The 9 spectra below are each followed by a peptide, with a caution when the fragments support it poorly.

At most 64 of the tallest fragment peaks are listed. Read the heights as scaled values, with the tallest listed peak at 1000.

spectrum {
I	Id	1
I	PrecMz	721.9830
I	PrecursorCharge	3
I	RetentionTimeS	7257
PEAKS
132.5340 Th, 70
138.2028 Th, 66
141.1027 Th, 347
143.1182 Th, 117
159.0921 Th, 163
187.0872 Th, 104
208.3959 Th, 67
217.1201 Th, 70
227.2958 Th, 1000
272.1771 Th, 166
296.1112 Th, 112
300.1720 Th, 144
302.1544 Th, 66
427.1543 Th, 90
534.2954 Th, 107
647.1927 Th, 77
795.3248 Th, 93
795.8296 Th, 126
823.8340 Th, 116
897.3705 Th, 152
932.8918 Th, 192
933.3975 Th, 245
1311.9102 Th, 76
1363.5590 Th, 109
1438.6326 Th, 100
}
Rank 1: IWAFGPETTGPNMVVDMC(mmts)K with a sodium ion in place of a proton (+21.982 Da) (unlocalised) (40%)
Assignments: y2 = 296.1112, y3 = 427.1543, y12 = 1363.5590, y14^2 = 795.3248, y15^2 = 823.8340, y16^2 = 897.3705, y17^2 = 932.8918, b2 = 300.1720, a2 = 272.1771, immonium W = 159.0921, y14^2 isotope = 795.8296, y17^2 isotope = 933.3975

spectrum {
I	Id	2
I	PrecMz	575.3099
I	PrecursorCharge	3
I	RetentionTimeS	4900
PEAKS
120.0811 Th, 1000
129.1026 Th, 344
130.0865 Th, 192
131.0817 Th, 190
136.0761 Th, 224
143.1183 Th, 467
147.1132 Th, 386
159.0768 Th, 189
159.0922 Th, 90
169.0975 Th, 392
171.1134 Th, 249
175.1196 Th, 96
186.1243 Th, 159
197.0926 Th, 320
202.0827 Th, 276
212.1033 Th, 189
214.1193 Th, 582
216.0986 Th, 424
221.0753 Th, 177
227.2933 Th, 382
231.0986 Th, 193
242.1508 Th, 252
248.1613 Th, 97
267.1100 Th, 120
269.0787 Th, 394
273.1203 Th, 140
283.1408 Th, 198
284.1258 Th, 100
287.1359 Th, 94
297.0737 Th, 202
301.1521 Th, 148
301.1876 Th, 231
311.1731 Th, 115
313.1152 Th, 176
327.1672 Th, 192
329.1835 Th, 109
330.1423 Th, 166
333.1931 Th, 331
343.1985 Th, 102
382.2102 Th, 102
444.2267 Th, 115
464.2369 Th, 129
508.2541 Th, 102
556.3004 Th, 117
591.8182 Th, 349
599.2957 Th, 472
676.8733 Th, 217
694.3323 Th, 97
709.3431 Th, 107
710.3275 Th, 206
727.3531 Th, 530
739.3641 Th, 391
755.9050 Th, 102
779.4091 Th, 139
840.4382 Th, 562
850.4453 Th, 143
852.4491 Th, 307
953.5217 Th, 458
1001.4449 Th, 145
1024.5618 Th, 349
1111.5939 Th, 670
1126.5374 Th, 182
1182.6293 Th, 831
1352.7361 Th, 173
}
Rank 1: VNSAGIASALIQHEWK (99%)
PTMs: none
Error: +1.5 ppm
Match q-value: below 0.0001
Residues whose order the peaks leave open: V1-N2, G5-I6, H13-E14
Assignments: y1 = 147.1132, y2 = 333.1931, y4 = 599.2957, y5 = 727.3531, y6 = 840.4382, y7 = 953.5217, y8 = 1024.5618, y9 = 1111.5939, y9^2 = 556.3004, y10 = 1182.6293, y10^2 = 591.8182, y12 = 1352.7361, y12^2 = 676.8733, y14^2 = 755.9050, b2 = 214.1193, b3 = 301.1521, y1-18 = 129.1026, y1-17 = 130.0865, y3-18 = 444.2267, y5-18 = 709.3431, y5-17 = 710.3275, b2-17 = 197.0926, b3-18 = 283.1408, b3-17 = 284.1258, a2 = 186.1243, internal SA-28 = 131.0817, internal GI-28 = 143.1183, internal SA = 159.0768, internal GI = 171.1134, internal NS = 202.0827, internal SAG = 216.0986, internal IQ = 242.1508, internal HE = 267.1100, internal NSA = 273.1203, internal SAGI = 329.1835, internal NSAG = 330.1423, internal IASA = 343.1985, internal IQHE = 508.2541, immonium W = 159.0922

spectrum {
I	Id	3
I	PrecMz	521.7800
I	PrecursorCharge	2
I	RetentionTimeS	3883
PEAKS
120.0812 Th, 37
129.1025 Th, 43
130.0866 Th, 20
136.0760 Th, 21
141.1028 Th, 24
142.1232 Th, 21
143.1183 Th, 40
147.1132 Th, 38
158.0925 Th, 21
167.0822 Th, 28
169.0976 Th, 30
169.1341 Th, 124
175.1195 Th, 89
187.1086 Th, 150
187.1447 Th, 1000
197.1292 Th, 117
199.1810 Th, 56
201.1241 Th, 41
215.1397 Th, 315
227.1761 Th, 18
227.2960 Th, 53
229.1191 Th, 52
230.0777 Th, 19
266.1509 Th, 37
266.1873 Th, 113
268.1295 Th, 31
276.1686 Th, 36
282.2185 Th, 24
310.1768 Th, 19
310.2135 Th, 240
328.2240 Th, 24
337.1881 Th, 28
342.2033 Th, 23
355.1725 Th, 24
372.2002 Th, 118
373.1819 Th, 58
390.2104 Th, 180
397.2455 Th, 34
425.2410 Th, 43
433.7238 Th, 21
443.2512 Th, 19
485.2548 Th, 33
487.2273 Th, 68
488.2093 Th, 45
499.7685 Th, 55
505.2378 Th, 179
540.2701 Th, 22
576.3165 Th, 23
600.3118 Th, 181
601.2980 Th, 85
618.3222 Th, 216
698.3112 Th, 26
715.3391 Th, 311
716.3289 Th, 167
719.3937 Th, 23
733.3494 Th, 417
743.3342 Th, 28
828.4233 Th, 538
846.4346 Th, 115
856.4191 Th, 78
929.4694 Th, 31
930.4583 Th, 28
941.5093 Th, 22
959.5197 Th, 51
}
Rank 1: TLLD(-h2o)IDNTR (85%)
PTMs: dehydration on D4
Error: -0.0 ppm
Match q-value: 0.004
Protein's organism: Homo sapiens
Residues whose order the peaks leave open: none
Assignments: y1 = 175.1195, y2 = 276.1686, y3 = 390.2104, y4 = 505.2378, y5 = 618.3222, y6 = 715.3391, y7 = 828.4233, y8 = 941.5093, b2 = 215.1397, b3 = 328.2240, b4 = 425.2410, y1-17 = 158.0925, y3-18 = 372.2002, y3-17 = 373.1819, y4-18 = 487.2273, y4-17 = 488.2093, y5-18 = 600.3118, y5-17 = 601.2980, y6-17 = 698.3112, b2-18 = 197.1292, b3-18 = 310.2135, a2 = 187.1447, a4 = 397.2455, internal LL-28 = 199.1810, internal ID-28 = 201.1241, internal LL = 227.1761, internal ID = 229.1191, internal DN = 230.0777

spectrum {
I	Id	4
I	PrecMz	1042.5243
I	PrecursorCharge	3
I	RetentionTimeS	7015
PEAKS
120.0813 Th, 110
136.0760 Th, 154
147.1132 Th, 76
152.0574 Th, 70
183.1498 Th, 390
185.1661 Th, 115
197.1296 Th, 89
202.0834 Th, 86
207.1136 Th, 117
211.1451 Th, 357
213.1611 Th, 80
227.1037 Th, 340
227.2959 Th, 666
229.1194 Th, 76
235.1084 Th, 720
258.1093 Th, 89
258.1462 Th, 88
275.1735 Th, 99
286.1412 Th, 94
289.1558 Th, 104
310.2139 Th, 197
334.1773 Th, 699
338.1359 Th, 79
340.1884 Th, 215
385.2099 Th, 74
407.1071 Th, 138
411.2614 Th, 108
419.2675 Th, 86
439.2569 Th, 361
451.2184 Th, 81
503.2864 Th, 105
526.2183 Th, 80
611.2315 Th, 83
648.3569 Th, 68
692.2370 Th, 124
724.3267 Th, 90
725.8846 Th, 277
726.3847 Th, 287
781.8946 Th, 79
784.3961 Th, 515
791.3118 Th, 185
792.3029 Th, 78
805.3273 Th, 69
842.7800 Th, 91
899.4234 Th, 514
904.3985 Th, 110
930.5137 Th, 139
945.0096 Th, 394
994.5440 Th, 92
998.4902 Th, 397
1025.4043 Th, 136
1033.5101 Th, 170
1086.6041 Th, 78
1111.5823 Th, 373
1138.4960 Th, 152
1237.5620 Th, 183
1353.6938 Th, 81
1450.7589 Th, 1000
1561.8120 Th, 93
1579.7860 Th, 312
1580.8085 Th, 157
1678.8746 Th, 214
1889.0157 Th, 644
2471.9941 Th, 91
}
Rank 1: YAVIC(mmts)QEN(deam)GLVPIVEPEILVDGSHDIQK (85%) / YAVIC(mmts)Q(deam)ENGLVPIVEPEILVDGSHDIQK (5%)
PTMs: methylthio (MMTS) blocking on C5 and deamidation on N8
Error: +1.6 ppm
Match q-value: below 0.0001
Residues whose order the peaks leave open: Y1-A2, I4-Q6, E7-G9, P12-I13, E17-I18, G22-H24, D25-I26
Assignments, taking the likeliest candidate: y1 = 147.1132, y2 = 275.1735, y4 = 503.2864, y7 = 784.3961, y8 = 899.4234, y9 = 998.4902, y10 = 1111.5823, y12 = 1353.6938, y13 = 1450.7589, y13^2 = 725.8846, y14 = 1579.7860, y15 = 1678.8746, y17 = 1889.0157, y17^2 = 945.0096, y18^2 = 994.5440, b2 = 235.1084, b3 = 334.1773, b6 = 724.3267, b9 = 1025.4043, b10 = 1138.4960, b11 = 1237.5620, y2-17 = 258.1462, y14-18 = 1561.8120, y14-17^2 = 781.8946, a2 = 207.1136, internal PI-28 = 183.1498, internal VI-28 = 185.1661, internal VP = 197.1296, internal PI = 211.1451, internal VI = 213.1611, internal EP = 227.1037, internal VE = 229.1194, internal QE = 258.1093, internal N(deam)GL = 286.1412, internal LVP = 310.2139, internal PEI = 340.1884, internal N(deam)GLV = 385.2099, internal C(mmts)QE = 407.1071, internal PIVE = 439.2569, immonium Y = 136.0760, y13^2 isotope = 726.3847

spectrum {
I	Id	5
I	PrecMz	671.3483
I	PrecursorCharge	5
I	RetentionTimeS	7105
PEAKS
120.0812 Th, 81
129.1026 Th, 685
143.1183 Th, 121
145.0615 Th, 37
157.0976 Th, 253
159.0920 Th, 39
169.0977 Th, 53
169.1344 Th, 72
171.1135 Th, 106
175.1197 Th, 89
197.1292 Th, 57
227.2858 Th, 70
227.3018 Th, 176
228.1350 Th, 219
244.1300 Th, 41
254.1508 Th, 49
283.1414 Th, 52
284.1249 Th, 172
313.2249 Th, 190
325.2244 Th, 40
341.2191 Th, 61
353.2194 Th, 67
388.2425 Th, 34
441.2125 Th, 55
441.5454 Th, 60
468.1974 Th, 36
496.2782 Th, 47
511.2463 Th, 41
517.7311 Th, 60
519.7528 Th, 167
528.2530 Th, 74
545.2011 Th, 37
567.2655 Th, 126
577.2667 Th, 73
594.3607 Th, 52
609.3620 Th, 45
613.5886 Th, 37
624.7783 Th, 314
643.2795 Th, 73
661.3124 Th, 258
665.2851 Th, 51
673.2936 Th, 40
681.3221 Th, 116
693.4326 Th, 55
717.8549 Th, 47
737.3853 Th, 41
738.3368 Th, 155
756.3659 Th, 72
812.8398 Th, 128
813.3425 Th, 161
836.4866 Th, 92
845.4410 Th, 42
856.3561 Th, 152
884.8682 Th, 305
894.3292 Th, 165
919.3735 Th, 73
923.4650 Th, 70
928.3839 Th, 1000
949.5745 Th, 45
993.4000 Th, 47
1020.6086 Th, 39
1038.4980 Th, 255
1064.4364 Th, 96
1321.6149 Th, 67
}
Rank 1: LGGIPIGVVAVETQ(deam)TVM(ox)HVIPADPGQLDSHER (65%) / LGGIPIGVVAVETQTVM(ox)HVIPADPGQLDSHER via the M+1 peak (20%)
Assignments, taking the likeliest candidate: y1 = 175.1197, y4 = 528.2530, y5 = 643.2795, y6 = 756.3659, y9 = 1038.4980, y9^2 = 519.7528, y10^2 = 577.2667, y12 = 1321.6149, y12^2 = 661.3124, y13^2 = 717.8549, b2 = 171.1135, b3 = 228.1350, b4 = 341.2191, a2 = 143.1183, a4 = 313.2249, internal PGQ = 283.1414, internal PAD = 284.1249

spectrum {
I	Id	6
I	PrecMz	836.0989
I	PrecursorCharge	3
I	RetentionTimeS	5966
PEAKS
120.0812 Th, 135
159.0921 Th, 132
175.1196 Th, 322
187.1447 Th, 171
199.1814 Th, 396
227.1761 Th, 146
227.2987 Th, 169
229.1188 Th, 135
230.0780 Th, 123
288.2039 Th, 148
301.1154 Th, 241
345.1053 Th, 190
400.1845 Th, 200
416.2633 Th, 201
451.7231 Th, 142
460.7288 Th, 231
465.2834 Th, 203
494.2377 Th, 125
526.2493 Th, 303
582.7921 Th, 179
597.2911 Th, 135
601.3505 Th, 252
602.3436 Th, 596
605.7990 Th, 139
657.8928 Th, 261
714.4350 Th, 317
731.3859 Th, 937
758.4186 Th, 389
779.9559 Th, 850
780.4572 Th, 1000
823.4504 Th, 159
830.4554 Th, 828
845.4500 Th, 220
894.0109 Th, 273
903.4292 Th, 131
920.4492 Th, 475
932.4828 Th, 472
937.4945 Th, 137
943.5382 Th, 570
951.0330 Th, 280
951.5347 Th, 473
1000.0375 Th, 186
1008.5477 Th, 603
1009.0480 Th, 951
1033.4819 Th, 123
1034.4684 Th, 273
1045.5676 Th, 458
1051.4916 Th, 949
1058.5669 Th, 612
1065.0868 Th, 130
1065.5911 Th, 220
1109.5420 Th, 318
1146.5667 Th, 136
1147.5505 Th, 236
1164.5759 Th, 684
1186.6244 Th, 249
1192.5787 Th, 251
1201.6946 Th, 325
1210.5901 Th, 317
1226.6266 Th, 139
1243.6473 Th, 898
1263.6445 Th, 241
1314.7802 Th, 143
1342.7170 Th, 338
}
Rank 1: QVEHPVTEMIVGQDLVEWQIR (99%)
PTMs: none
Error: +2.5 ppm
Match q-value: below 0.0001
Termini: one end was not made by the enzyme
Residues whose order the peaks leave open: Q1-H4, P5-E8
Assignments: y1 = 175.1196, y2 = 288.2039, y3 = 416.2633, y4 = 602.3436, y5 = 731.3859, y6 = 830.4554, y7 = 943.5382, y8 = 1058.5669, y9 = 1186.6244, y10 = 1243.6473, y11 = 1342.7170, b4 = 494.2377, b8 = 920.4492, b8^2 = 460.7288, b9 = 1051.4916, b9^2 = 526.2493, b10 = 1164.5759, b10^2 = 582.7921, b11 = 1263.6445, y10-17 = 1226.6266, b8-17 = 903.4292, b8-18^2 = 451.7231, b9-18 = 1033.4819, b9-17 = 1034.4684, b10-18 = 1146.5667, b10-17 = 1147.5505, internal VE = 229.1188, internal GQD = 301.1154, internal VGQD = 400.1845, immonium W = 159.0921

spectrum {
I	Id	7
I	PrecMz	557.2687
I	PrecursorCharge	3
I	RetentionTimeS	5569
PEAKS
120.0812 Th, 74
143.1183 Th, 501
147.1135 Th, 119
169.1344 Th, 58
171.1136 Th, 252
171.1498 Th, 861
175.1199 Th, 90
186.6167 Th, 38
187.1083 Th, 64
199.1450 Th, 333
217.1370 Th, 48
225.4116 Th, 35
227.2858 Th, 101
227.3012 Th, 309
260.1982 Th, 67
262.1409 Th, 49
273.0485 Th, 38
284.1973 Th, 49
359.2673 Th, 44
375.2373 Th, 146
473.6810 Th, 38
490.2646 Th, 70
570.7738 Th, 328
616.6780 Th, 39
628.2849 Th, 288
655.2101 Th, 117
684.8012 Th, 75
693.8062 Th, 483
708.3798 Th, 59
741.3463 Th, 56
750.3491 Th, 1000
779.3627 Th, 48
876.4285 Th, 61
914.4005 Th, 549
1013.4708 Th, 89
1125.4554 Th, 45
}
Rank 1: AVLMDLEPGTMDSLR with a sodium ion in place of a proton (+21.982 Da) (unlocalised) (45%) / AVLMDLEPGTMDSIR and a sodium ion in place of a proton (+21.982 Da), position not fixed by the fragments (45%)
Assignments, taking the likeliest candidate: y1 = 175.1199, y3 = 375.2373, y4 = 490.2646, y8 = 876.4285, y10^2 = 570.7738, y11^2 = 628.2849, y12^2 = 693.8062, y13^2 = 750.3491, b2 = 171.1136, b3 = 284.1973, y12-18^2 = 684.8012, y13-18^2 = 741.3463, a2 = 143.1183

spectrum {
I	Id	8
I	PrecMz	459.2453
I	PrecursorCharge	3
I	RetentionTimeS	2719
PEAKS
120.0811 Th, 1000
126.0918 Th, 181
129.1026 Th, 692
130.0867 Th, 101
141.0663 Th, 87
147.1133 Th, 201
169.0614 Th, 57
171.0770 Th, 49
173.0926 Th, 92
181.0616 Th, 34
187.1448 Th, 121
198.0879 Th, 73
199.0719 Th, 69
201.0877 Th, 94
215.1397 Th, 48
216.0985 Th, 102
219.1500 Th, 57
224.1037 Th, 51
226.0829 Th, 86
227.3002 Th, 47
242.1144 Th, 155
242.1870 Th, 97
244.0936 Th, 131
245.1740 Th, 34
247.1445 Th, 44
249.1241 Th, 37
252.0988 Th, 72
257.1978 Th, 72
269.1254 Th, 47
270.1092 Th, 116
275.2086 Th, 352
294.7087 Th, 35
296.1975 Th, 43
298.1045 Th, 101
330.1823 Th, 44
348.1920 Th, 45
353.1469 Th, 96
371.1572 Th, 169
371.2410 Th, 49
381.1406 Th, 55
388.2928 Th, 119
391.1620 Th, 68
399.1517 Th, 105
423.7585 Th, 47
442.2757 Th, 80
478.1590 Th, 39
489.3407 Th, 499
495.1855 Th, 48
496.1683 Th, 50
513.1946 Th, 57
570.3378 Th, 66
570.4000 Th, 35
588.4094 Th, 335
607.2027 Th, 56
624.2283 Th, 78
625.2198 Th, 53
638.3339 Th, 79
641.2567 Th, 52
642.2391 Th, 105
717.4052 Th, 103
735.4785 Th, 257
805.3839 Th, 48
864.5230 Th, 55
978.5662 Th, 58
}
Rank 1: T(-h2o)NAENEFVTIKK (45%) / TNAE(-h2o)NEFVTIKK (40%)
Protein's organism: Homo sapiens
Assignments, taking the likeliest candidate: y1 = 147.1133, y2 = 275.2086, y3 = 388.2928, y4 = 489.3407, y4^2 = 245.1740, y5 = 588.4094, y5^2 = 294.7087, y6 = 735.4785, y7 = 864.5230, y8 = 978.5662, b2 = 198.0879, b3 = 269.1254, b6 = 641.2567, y1-18 = 129.1026, y1-17 = 130.0867, y2-18 = 257.1978, y5-18 = 570.4000, y7-18^2 = 423.7585, y11-17^2 = 638.3339, b2-17 = 181.0616, b3-17 = 252.0988, b4-17 = 381.1406, b5-17 = 495.1855, b6-17 = 624.2283, internal AE-28 = 173.0926, internal TI-28 = 187.1448, internal AE = 201.0877, internal TI = 215.1397, internal EN-28 = 216.0985, internal FV-28 = 219.1500, internal EN-18 = 226.0829, internal IK = 242.1870, internal EN = 244.0936, internal FV = 247.1445, internal FVT-18 = 330.1823, internal FVT = 348.1920, internal NEF = 391.1620, immonium F = 120.0811

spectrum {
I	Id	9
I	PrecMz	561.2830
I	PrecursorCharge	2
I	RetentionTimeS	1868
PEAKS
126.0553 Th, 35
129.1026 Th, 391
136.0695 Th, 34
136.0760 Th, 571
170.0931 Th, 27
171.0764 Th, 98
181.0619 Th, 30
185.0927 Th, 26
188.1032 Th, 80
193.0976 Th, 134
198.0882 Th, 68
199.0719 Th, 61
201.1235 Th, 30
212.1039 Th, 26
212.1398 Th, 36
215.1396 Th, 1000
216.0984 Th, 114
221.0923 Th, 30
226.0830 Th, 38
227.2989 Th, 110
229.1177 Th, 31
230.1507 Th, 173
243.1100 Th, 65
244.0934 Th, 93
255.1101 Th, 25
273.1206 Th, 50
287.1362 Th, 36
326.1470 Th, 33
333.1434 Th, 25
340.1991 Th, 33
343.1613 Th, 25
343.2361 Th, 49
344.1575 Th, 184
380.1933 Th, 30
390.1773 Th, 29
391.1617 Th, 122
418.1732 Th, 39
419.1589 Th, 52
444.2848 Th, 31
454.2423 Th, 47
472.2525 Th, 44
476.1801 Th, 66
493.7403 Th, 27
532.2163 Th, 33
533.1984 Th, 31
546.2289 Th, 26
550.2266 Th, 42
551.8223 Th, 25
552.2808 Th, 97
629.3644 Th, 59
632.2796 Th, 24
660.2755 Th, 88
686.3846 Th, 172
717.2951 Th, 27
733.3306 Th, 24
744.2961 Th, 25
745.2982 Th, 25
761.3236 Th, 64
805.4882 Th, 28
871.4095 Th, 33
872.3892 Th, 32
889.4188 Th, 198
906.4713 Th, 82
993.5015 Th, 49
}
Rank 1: QSGYGGQTKPV (99%)
PTMs: none
Error: +0.1 ppm
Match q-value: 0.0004
Termini: one end was not made by the enzyme
Residues whose order the peaks leave open: P10-V11
Assignments: y2 = 215.1396, y3 = 343.2361, y4 = 444.2848, y6 = 629.3644, y7 = 686.3846, y9 = 906.4713, y10 = 993.5015, b2 = 216.0984, b3 = 273.1206, b6 = 550.2266, b2-18 = 198.0882, b2-17 = 199.0719, b3-18 = 255.1101, b4-18 = 418.1732, b4-17 = 419.1589, b5-17 = 476.1801, b6-18 = 532.2163, b6-17 = 533.1984, b7-18 = 660.2755, b8-18 = 761.3236, b9-18 = 889.4188, b10-18^2 = 493.7403, a2 = 188.1032, parent-18^2 = 552.2808, internal GY-28 = 193.0976, internal TK-18 = 212.1398, internal GY = 221.0923, internal TK = 230.1507, internal GGQ = 243.1100, internal GQT = 287.1362, internal GGQT = 344.1575, immonium Y = 136.0760

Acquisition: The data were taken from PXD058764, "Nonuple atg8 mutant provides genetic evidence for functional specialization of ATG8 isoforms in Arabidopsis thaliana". The sample derives from Arabidopsis thaliana. Recorded for this sample: strain: Col-0; material: seedlings, 7-day-old; extract: streptavidin pull-down of biotinylated proteins, on-bead trypsin digest. Proteolysis was carried out with trypsin. MS/MS on Orbitrap Exploris 480, fragmentation by HCD.